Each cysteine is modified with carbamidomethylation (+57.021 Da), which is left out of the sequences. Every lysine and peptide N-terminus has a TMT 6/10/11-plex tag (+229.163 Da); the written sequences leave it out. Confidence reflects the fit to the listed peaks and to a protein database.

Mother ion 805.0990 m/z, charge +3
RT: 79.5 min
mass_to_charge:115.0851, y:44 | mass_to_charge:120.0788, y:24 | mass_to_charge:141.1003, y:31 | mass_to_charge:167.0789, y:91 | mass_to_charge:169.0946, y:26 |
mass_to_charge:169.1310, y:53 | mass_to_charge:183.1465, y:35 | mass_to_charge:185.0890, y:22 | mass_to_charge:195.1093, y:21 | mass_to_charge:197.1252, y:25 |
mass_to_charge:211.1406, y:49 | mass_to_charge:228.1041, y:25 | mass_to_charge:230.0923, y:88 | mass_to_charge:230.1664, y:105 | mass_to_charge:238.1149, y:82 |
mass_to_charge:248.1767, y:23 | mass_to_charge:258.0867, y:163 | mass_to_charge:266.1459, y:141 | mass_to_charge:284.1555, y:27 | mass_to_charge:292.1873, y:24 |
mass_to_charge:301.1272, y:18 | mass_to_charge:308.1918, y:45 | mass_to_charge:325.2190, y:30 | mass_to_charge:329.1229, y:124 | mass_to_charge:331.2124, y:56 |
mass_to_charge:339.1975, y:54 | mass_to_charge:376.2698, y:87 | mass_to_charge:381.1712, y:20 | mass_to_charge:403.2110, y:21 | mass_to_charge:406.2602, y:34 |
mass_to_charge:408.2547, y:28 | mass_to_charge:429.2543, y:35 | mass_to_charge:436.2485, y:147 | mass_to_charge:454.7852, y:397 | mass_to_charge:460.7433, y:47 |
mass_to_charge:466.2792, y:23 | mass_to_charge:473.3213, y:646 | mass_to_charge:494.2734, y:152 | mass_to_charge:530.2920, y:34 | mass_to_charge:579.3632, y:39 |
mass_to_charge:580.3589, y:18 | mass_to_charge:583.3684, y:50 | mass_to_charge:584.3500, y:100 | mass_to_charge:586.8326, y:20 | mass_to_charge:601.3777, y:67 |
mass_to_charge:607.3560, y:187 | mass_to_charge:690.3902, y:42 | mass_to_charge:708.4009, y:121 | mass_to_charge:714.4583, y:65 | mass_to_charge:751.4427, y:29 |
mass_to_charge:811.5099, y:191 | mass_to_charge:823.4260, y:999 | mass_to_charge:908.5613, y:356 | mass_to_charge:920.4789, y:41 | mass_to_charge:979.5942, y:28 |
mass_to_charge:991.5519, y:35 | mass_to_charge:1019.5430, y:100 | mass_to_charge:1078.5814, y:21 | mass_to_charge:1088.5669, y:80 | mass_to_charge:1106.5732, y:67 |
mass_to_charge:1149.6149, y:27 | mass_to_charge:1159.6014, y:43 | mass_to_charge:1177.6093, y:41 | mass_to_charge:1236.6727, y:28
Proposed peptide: TYITDPVSAPCAPPLQPK - high, 99%
Chemical formula: C104[13C]8H179N23[15N]2O31S
Bond coverage: 16 of 17
Organism: Mus musculus
Precursor neutral mass: 2412.275 Da
What each peak is:
376.2698  y1
473.3213  y2
601.3777  y3
714.4583  y4
811.5099  y5
406.2602  y5++
908.5613  y6
454.7852  y6++
979.5942  y7
1236.6727  y9
331.2124  b1
494.2734  b2
607.3560  b3
708.4009  b4
823.4260  b5
920.4789  b6
1019.5430  b7
1106.5732  b8
1177.6093  b9
583.3684  y3-H2O
584.3500  y3-NH3
690.3902  b4-H2O
1088.5669  b8-H2O
1159.6014  b9-H2O
466.2792  a2
579.3632  a3
991.5519  a7
1078.5814  a8
1149.6149  a9
141.1003  int. AP-CO
169.0946  int. AP
169.1310  int. PV-CO
183.1465  int. PL-CO
195.1093  int. PP
197.1252  int. PV
211.1406  int. PL
230.0923  int. PC-CO
258.0867  int. PC
266.1459  int. APP
284.1555  int. PVS
308.1918  int. PPL
329.1229  int. APC
339.1975  int. PLQ
436.2485  int. PPLQ
230.1664  tag ion

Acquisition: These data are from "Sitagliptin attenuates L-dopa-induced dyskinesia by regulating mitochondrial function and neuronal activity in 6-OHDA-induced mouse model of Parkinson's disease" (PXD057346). Sample origin: Mus musculus. Conditions of this sample: run type: fraction series; material: striatum; mixed conditions: vehicle + L-dopa and sitagliptin + L-dopa; fraction: fraction 07. Protease for the digest: trypsin. Precursors were fragmented using HCD; instrument: Orbitrap Exploris 240.